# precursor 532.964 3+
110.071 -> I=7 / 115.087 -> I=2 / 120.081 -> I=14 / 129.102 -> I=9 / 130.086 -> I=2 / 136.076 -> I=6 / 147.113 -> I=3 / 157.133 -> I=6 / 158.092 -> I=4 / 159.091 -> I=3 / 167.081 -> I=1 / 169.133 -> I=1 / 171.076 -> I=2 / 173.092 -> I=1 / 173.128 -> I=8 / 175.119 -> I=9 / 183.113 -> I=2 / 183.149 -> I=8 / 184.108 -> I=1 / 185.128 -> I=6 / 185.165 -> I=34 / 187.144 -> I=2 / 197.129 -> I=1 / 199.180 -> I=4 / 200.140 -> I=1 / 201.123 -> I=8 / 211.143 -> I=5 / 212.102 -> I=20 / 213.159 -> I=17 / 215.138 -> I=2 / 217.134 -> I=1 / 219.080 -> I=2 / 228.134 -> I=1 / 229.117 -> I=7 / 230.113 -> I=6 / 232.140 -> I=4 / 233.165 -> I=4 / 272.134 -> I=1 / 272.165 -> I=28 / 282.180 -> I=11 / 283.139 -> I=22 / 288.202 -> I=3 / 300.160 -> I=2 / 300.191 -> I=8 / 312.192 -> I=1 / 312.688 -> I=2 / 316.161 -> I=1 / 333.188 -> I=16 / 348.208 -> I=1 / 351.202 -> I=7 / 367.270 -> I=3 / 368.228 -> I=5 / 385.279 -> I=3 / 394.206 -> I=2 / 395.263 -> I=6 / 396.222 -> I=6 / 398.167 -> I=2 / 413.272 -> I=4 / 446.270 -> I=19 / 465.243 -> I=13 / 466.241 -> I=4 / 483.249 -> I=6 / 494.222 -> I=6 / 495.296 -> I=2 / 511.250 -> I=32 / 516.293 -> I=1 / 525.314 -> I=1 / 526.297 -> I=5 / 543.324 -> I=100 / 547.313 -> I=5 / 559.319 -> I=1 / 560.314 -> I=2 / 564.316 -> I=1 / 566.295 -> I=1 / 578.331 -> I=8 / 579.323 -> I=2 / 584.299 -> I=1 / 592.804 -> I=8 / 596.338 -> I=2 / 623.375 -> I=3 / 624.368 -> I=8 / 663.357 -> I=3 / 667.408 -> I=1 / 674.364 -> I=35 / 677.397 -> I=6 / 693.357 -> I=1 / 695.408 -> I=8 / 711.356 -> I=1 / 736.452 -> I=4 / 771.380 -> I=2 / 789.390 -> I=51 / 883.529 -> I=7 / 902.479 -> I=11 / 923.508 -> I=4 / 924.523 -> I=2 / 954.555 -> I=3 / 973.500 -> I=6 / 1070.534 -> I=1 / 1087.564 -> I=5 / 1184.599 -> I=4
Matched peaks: 543.324 y_5; 789.390 y_7; 674.364 y_6; 185.165 a_2; 511.250 internal PNALD; 272.165 y_5^2; 283.139 internal PNA; 212.102 internal PN; 446.270 y_4; 213.159 b_2; 333.188 y_3; 282.180 b_3-H2O; 902.479 y_8; 175.119 y_1; 201.123 internal SL; 624.368 b_6; 300.191 b_3; 183.149 internal LP-CO; 695.408 b_7; 592.804 y_11^2; 173.128 internal SL-CO; 229.117 internal LD; 396.222 internal LPNA; 185.128 internal AL; 157.133 internal AL-CO; 973.500 y_9; 395.263 b_4-H2O; 677.397 b_7-H2O; 1087.564 y_10; 211.143 internal LP; 526.297 y_5-NH3; 1184.599 y_11; 413.272 b_4; 923.508 b_9; 232.140 y_2; 158.092 y_1-NH3; 385.279 a_4; 771.380 y_7-H2O; 215.138 internal LT; 187.144 internal LT-CO; 183.113 internal SL-H2O; 316.161 y_3-NH3; 667.408 a_7; 197.129 internal LT-H2O; 184.108 internal PN-CO; 525.314 y_5-H2O; 1070.534 y_10-NH3; 584.299 y_11-NH3^2; 312.192 internal PLT
Assignment: LVSLPNALDMPLTGR - 0.99
Mods: none | Monoisotopic mass: 1595.8705 Da | Explained intensity: 76% | Backbone bonds with an ion: 13 of 14 | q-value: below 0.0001 | From protein: Trifunctional enzyme subunit alpha, mitochondrial (A0A7M7GF85) | Organism: Nasonia vitripennis | Observed mass: 1595.870 Da

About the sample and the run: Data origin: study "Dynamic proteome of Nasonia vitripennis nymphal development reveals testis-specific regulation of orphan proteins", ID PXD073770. The sample was sourced from Nasonia vitripennis. Protease used: trypsin. Analysis was carried out on Q Exactive HF.